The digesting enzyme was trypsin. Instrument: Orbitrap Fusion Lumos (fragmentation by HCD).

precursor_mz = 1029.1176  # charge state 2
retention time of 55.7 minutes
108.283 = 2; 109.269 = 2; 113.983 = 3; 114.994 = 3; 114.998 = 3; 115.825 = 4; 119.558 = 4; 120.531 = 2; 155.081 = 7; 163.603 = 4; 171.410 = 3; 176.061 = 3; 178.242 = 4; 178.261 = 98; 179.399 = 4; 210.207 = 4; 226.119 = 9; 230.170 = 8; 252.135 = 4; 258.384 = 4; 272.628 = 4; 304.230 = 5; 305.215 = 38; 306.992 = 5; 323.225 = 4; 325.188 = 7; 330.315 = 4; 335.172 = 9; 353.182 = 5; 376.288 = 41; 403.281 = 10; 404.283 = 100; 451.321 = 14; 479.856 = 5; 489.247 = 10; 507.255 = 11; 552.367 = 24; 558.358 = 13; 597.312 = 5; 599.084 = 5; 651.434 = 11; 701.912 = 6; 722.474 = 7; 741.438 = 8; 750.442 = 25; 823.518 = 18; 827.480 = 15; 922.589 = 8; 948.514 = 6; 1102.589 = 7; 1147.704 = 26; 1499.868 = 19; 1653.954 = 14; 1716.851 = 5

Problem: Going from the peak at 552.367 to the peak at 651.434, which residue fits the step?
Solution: That is a gap of 99.067, so it matches valine (V) (residue mass 99.068).

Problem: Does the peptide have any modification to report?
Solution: Yes, the peptide is modified: a TMTpro tag on the N-terminus and a TMTpro tag on K15.

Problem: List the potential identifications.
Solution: (+304.21)-VPGPPGTPQVTAVTK(+304.21)
Certainty: 99%
Not ruled out: none close

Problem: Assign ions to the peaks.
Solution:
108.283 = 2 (?); 109.269 = 2 (?); 113.983 = 3 (?); 114.994 = 3 (?); 114.998 = 3 (?); 115.825 = 4 (?); 119.558 = 4 (?); 120.531 = 2 (?); 155.081 = 7 (internal-PG); 163.603 = 4 (?); 171.410 = 3 (?); 176.061 = 3 (?); 178.242 = 4 (?); 178.261 = 98 (?); 179.399 = 4 (?); 210.207 = 4 (?); 226.119 = 9 (internal-PQ); 230.170 = 8 (?); 252.135 = 4 (internal-PGP); 258.384 = 4 (?); 272.628 = 4 (?); 304.230 = 5 (?); 305.215 = 38 (cleaved tag); 306.992 = 5 (?); 323.225 = 4 (?); 325.188 = 7 (internal-PQV); 330.315 = 4 (?); 335.172 = 9 (?); 353.182 = 5 (internal-PPGT); 376.288 = 41 (a1); 403.281 = 10 (?); 404.283 = 100 (b1); 451.321 = 14 (y1); 479.856 = 5 (?); 489.247 = 10 (?); 507.255 = 11 (internal-PGPPGT); 552.367 = 24 (y2); 558.358 = 13 (b3); 597.312 = 5 (?); 599.084 = 5 (?); 651.434 = 11 (y3); 701.912 = 6 (y11(2+)); 722.474 = 7 (y4); 741.438 = 8 (y12-H2O(2+)); 750.442 = 25 (y12(2+)); 823.518 = 18 (y5); 827.480 = 15 (y14(2+)); 922.589 = 8 (y6); 948.514 = 6 (?); 1102.589 = 7 (?); 1147.704 = 26 (y8); 1499.868 = 19 (y12); 1653.954 = 14 (y14); 1716.851 = 5 (?)